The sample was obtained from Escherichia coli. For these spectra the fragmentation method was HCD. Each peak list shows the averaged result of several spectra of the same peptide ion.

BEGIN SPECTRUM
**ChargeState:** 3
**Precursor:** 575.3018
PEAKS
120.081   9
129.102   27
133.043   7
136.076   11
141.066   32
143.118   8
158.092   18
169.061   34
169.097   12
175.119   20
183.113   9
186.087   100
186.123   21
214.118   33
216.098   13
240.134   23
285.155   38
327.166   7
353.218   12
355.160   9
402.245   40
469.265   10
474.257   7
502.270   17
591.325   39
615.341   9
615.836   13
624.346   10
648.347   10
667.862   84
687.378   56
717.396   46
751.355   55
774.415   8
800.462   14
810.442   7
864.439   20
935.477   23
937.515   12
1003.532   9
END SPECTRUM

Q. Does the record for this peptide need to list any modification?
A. Yes. To report: carbamidomethylation on S4.

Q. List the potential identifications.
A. ANVS[Carbamidomethyl]QVMHIIGDVAGR
Confidence in the match: firm

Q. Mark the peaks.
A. b2 at 186.087 | y7 at 687.378 | y4 at 402.245 | b3 at 285.155 | b2-NH3 at 169.061 | y1 at 175.119 | a2 at 158.092 | y8 at 800.462 | y9 at 937.515 | y9^2 at 469.265 | y12^2 at 648.347